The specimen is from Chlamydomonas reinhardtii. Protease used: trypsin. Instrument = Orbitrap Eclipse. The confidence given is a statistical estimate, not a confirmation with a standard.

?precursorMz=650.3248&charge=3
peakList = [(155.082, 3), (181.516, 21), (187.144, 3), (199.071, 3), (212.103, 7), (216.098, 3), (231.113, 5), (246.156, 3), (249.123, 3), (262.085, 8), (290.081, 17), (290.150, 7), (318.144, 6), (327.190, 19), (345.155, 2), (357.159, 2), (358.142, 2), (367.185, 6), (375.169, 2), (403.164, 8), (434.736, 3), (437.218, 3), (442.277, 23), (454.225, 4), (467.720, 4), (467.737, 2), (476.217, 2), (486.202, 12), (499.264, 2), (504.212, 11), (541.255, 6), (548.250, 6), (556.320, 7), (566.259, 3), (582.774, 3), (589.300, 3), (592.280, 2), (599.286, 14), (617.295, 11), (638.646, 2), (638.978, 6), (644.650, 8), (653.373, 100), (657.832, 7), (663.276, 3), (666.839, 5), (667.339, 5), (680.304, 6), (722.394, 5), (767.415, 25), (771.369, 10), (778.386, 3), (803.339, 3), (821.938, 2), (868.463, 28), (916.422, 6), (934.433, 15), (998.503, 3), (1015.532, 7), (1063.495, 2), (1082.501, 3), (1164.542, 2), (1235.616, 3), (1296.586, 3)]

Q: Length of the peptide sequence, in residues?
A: Number of residues: 17.

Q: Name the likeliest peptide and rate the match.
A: C(+57.02)EITLPGYFTNPNPVAR
Match confidence: firm, 99%

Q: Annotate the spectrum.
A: internal PG = 155.082, internal NP = 212.103, internal TN = 216.098, internal FT-H2O = 231.113, y2 = 246.156, internal FT = 249.123, a2 = 262.085, b2 = 290.081, internal PGY = 318.144, y6(2+) = 327.190, a3 = 375.169, b3 = 403.164, y8(2+) = 434.736, y4 = 442.277, a4 = 476.217, b4-H2O = 486.202, y9-H2O(2+) = 499.264, b4 = 504.212, y5 = 556.320, internal PGYFT = 566.259, a5 = 589.300, b5-H2O = 599.286, b5 = 617.295, precursor-NH3(3+) = 644.650, y6 = 653.373, y12-H2O(2+) = 657.832, y12(2+) = 666.839, y12(2+) 13C = 667.339, internal PGYFTN = 680.304, y7 = 767.415, b7 = 771.369, y15-NH3(2+) = 821.938, y8 = 868.463, b8-H2O = 916.422, b8 = 934.433, y9-NH3 = 998.503, y9 = 1015.532, b9-H2O = 1063.495, b10-H2O = 1164.542, y11 = 1235.616, b11 = 1296.586

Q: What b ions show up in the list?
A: b2, b3, b4, b5, b7, b8 and b11.

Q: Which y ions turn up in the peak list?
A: y2, y4, y5, y6, y7, y8, y9, y11 and y12.

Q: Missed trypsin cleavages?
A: Zero missed sites.

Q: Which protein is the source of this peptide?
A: Tyrosine-protein kinase ephrin type A/B receptor-like domain-containing protein (CHLRE_06g309900v5, A0A2K3DRK8), residues 513 to 529.